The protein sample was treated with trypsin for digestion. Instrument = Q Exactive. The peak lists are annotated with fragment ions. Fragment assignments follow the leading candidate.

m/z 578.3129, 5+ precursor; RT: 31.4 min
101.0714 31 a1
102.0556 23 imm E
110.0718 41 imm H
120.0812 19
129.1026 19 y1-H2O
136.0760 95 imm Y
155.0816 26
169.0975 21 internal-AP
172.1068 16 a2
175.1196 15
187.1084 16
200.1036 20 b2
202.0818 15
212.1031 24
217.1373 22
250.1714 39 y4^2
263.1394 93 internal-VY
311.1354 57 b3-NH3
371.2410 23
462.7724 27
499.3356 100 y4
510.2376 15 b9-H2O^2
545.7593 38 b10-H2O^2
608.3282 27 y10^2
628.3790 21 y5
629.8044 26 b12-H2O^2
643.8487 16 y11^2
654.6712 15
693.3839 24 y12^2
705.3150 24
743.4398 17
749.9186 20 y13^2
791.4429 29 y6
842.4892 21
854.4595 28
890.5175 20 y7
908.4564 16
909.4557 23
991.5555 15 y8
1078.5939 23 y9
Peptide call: QAQVVMHDQAPALIVAHSTVYEPVRK
Conf.: fairly confident, 90%
Other possibilities: none
Modified residues: none
Precursor error: +3.7 ppm
Explained intensity: 71%
Bonds covered: 11 of 25